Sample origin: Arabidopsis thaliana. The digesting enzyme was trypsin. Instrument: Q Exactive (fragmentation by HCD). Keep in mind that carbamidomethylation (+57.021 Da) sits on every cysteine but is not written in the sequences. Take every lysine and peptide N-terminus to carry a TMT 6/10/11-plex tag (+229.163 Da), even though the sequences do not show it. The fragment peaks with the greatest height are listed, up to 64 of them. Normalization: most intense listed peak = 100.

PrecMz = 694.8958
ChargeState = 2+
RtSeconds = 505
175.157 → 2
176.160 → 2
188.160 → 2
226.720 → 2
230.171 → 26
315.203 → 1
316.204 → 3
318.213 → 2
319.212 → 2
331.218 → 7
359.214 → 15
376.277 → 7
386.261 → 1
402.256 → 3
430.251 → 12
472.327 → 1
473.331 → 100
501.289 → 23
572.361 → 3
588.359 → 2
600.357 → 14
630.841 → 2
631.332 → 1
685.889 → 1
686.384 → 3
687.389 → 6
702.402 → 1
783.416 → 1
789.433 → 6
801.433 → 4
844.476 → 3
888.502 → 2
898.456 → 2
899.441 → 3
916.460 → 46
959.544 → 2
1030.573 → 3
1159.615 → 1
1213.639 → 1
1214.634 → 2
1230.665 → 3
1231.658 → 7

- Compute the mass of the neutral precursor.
  1387.777 Da, found by subtracting 1.00728 from the m/z and multiplying the difference by 2.

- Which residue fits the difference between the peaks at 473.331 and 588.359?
  The interval measures 115.028 and matches aspartate (D), residue mass 115.027.

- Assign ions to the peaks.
  376.28 -> y1 +K, 473.33 -> y2 +P, 588.36 -> y3 +D, 702.40 -> y4 +N, 789.43 -> y5 +S, 888.50 -> y6 +V, 959.54 -> y7 +A, 1030.57 -> y8 +A, 359.21 -> b1 +E, 430.25 -> b2 +A, 501.29 -> b3 +A, 600.36 -> b4 +V, 687.39 -> b5 +S, 801.43 -> b6 +N, 916.46 -> b7 +D, 783.42 -> b6-H2O, 898.46 -> b7-H2O, 899.44 -> b7-NH3, 331.22 -> a1, 402.26 -> a2, 572.36 -> a4, 685.89 -> p-H2O(2+), 686.38 -> p-NH3(2+), 230.17 -> cleaved tag

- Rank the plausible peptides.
  EAAVSNDPK (0.90)

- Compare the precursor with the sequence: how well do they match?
  Error in ppm: +4.1 (calculated m/z 694.8929).

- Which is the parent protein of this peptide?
  Heat shock 70 kDa protein 15 (HSP70-15, F4HQD4), residues 716 to 724 (not unique: other genes encoding it, 4).

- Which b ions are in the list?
  b1, b2, b3, b4, b5, b6 and b7.

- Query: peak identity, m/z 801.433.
  It is b6 at m/z 801.433: the first 6 residues (EAAVSN), charge 1+.